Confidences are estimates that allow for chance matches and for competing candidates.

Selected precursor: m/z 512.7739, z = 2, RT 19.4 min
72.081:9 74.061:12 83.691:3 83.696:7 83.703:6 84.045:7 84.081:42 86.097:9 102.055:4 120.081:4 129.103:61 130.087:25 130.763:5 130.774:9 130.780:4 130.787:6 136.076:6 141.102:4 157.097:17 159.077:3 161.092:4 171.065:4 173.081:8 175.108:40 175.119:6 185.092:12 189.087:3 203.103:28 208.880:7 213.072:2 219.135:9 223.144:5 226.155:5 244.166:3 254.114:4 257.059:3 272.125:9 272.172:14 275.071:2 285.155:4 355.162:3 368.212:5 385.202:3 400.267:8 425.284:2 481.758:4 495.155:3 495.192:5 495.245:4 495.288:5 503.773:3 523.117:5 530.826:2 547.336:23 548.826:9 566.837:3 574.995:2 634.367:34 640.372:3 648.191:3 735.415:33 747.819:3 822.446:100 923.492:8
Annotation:
74.061 → a1+
84.081 → K-NH3 immonium
120.081 → F immonium
161.092 → internal TS-CO
175.108 → a2+
175.119 → y1+
185.092 → b2-H2O+
189.087 → internal TS
203.103 → b2+
226.155 → internal KP
272.125 → b3-H2O+
272.172 → y2+
368.212 → y6++
400.267 → y3+
503.773 → precursor-H2O++
547.336 → y4+
634.367 → y5+
735.415 → y6+
822.446 → y7+
923.492 → y8+
Peptide candidates:
- TTSTSFKPR | 0.99
Elemental formula: C44H73N13O15
Calculated mass: 1023.5349 Da
Mass error: -1.6 ppm
Explained intensity: 57%
Protein: Histone-lysine N-methyltransferase SETD1A (SETD1A, O15047)
Residues: 291-299
Taxon: Homo sapiens
Precursor neutral mass: 1023.533 Da
Order not shown by the fragments: none

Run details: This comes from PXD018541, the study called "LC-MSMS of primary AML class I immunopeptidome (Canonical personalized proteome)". The sample was sourced from Homo sapiens. About 98 million thawed leukemic blasts were snap-frozen. MHC class I peptides were immunopurified and analysed by label-free LC-MS/MS on a Q Exactive HF, mostly in two technical replicates per sample. Sample details: material: leukemic blasts; clinical group: acute myeloid leukemia; extract: MHC class I peptides. The peptides were analyzed without enzymatic digestion. The peptides were measured on Q Exactive HF.